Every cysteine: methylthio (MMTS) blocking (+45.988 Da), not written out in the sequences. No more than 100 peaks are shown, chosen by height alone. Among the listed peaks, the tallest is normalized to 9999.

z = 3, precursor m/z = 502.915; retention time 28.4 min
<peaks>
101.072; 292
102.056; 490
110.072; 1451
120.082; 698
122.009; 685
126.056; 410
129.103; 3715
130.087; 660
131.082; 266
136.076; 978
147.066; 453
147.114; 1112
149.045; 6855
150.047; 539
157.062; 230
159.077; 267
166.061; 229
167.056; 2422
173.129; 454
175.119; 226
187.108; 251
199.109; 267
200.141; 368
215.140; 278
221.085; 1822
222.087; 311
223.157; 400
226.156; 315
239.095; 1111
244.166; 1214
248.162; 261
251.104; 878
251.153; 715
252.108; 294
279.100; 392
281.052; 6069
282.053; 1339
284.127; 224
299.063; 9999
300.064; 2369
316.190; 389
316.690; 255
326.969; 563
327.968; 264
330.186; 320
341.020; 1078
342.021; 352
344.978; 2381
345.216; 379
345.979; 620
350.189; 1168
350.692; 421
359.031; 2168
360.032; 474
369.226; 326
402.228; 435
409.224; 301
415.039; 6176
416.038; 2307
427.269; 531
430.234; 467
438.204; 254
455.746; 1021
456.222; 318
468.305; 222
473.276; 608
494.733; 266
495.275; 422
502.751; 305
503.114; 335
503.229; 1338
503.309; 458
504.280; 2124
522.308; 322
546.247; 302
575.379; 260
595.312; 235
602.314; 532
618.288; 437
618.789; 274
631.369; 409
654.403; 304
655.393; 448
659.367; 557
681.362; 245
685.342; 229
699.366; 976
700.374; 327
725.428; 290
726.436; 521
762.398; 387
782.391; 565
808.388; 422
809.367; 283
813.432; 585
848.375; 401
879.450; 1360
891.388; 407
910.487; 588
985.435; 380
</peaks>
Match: ASIHLHCPEGATPK (good, 90%)
Mods: only the fixed ones
Calculated mass: 1505.7119 Da
Matched intensity: 19%
Bond coverage: 12 of 13
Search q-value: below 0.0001
Source protein: Lon protease homolog, mitochondrial (PIM1, P36775)
Protein positions: 998-1011
Taxon: Saccharomyces cerevisiae
Measured neutral mass: 1505.723 Da
Explained peaks:
102.056 → E immonium
110.072 → H immonium
129.103 → y1-H2O
130.087 → y1-NH3
131.082 → a2
147.114 → y1
159.077 → b2
226.156 → y2-H2O
244.166 → y2
330.186 → b6++
345.216 → y3
350.189 → y7++
350.692 → y7++ isotope
409.224 → b4
473.276 → y5
522.308 → b5
546.247 → b10++
602.314 → y6
618.288 → y11++
618.789 → y11++ isotope
631.369 → a6
659.367 → b6
681.362 → y7-H2O
699.366 → y7
700.374 → y7 isotope
848.375 → y8
985.435 → y9

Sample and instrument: Source organism: Saccharomyces cerevisiae. The sample: material: mitochondria; method: Orbitrap Exploris 480, DDA positive mode. The digestion used trypsin.